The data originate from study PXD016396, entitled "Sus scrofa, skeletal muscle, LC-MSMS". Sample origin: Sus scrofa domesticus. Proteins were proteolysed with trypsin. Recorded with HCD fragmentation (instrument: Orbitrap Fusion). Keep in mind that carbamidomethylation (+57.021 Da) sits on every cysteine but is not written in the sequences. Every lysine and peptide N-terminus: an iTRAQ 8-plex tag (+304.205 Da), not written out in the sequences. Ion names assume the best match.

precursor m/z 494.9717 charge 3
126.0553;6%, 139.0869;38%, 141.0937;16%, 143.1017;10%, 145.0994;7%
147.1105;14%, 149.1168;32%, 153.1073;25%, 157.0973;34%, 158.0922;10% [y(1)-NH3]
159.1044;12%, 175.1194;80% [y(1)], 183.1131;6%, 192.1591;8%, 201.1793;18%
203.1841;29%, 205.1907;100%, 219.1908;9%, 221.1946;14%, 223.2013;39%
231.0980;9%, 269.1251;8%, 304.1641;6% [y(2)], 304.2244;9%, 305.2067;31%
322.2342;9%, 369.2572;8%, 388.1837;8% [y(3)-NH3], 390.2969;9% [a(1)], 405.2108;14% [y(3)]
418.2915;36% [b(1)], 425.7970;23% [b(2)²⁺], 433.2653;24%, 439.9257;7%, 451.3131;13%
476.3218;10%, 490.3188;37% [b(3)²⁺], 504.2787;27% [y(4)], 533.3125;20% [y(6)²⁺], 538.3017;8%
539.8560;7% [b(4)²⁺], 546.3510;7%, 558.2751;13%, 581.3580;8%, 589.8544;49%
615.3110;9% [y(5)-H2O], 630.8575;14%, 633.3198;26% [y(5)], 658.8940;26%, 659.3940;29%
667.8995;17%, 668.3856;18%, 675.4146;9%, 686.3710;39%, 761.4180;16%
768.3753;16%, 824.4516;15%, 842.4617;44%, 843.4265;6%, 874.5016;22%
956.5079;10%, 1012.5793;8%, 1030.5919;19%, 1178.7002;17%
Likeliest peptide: IKEVTER
Confidence: 0.99
Next best: none
Modified residues: only the fixed ones | Chemical formula: C51[13C]14H115N17[15N]2O19 | Mass error: -6.4 ppm | Intensity explained: 25% | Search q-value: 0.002 | Neutral mass: 1481.893 Da